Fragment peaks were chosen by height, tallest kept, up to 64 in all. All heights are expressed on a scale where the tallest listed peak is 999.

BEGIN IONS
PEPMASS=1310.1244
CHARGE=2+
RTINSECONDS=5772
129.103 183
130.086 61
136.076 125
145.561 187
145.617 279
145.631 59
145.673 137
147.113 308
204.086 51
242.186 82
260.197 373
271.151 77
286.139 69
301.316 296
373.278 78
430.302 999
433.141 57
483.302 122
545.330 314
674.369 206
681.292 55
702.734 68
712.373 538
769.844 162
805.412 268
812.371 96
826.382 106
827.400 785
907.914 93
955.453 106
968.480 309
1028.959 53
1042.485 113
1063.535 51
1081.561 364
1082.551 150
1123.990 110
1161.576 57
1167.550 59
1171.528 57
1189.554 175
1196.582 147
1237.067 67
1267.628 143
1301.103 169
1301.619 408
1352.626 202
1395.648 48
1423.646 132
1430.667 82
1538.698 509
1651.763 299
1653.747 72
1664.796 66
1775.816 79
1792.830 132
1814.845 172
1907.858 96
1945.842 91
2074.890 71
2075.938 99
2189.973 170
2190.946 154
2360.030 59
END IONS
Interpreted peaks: y1-H2O = 129.103 | y1-NH3 = 130.086 | imm. Y = 136.076 | y1 = 147.113 | y2-H2O = 242.186 | y2 = 260.197 | b3 = 271.151 | DGL internal = 286.139 | y3 = 373.278 | y4 = 430.302 | b5 = 483.302 | y5 = 545.330 | y6 = 674.369 | b7 = 712.373 | b14(2+) = 769.844 | y7 = 805.412 | b15(2+) = 826.382 | b8 = 827.400 | b16(2+) = 907.914 | b9 = 955.453 | y8 = 968.480 | b18-H2O(2+) = 1028.959 | b10 = 1042.485 | y9-H2O = 1063.535 | y9 = 1081.561 | b20(2+) = 1123.990 | b11-H2O = 1171.528 | b11 = 1189.554 | y10 = 1196.582 | b22(2+) = 1237.067 | y11 = 1267.628 | prec-H2O(2+) = 1301.103 | prec-NH3(2+) = 1301.619 | b12 = 1352.626 | b13 = 1423.646 | y12 = 1430.667 | b14 = 1538.698 | b15 = 1651.763 | y14 = 1664.796 | y15-NH3 = 1775.816 | y15 = 1792.830 | b16 = 1814.845 | y16 = 1907.858 | b17 = 1945.842 | b18 = 2074.890 | b19 = 2189.973 | b21 = 2360.030
Rank 1: GGRIVNDDQSFYADIYMEDGLIK (confident, 99%)
PTMs: none; Formula: C115H175N29O39S; Calculated mass: 2618.2323 Da; Mass error: +0.8 ppm; Explained intensity: 83%; Bonds covered: 18 of 22; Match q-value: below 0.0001

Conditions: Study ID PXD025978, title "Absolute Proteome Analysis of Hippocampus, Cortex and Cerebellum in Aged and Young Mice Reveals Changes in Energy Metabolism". Taxon: Mus musculus. Experimental condition: strain: C57BL/10J; extract: SDS lysate, MED FASP LysC and trypsin digest. Cleaved with trypsin. Fragment spectra were generated by HCD and measured on Q Exactive HF.